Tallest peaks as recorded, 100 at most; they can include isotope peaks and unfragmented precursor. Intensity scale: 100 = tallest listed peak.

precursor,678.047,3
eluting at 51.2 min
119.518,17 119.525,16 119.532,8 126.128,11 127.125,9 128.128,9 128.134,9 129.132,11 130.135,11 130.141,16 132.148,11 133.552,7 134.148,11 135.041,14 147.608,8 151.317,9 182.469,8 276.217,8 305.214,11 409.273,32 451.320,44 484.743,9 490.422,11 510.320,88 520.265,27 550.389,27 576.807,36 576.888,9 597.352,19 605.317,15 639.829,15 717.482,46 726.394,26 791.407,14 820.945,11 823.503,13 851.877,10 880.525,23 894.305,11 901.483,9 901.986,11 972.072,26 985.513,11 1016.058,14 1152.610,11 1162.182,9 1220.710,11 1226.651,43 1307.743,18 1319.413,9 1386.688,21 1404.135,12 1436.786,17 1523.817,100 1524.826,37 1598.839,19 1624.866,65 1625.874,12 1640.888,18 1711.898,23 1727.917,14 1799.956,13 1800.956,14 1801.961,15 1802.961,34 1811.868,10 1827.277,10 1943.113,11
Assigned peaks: y_1 451.320 | y_2 550.389 | y_4 823.503 | y_5 880.525 | y_13 1640.888 | y_13++ 820.945 | z_9 1220.710 | z_10 1307.743 | z_11 1436.786 | z_12 1523.817 | z_13 1624.866 | b_9 1152.610 | c_1 409.273 | c_2 510.320 | c_3 597.352 | c_4 726.394 | c_7 985.513 | c_10 1226.651 | c_11 1386.688 | c_13 1598.839 | z_12+H 1524.826 | z_13+H 1625.874 | tag ion 305.214 | reporter 126.128 | reporter 127.125 | reporter 128.128 | reporter 128.134 | reporter 129.132 | reporter 130.135 | reporter 130.141 | reporter 132.148 | reporter 134.148
Sequence: (tmtpro)-STSESTAALGC(cam)LVK(tmtpro) (confidence 0.99)
Modified residues: a TMTpro tag on the N-terminus, carbamidomethylation on C11 and a TMTpro tag on K14
Chemical formula: C74[13C]14H152N18[15N]4O29S
Calculated monoisotopic mass: 2031.1167 Da
Intensity explained: 59%
Cleavages seen: 11 of 13
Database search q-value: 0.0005
Measured neutral mass: 2031.119 Da
Order not fixed by the main ion series: T6-A7, A8-L9

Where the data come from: The biological material was derived from Homo sapiens. Protein digestion was performed with trypsin. Acquired on Orbitrap Ascend with EThcD.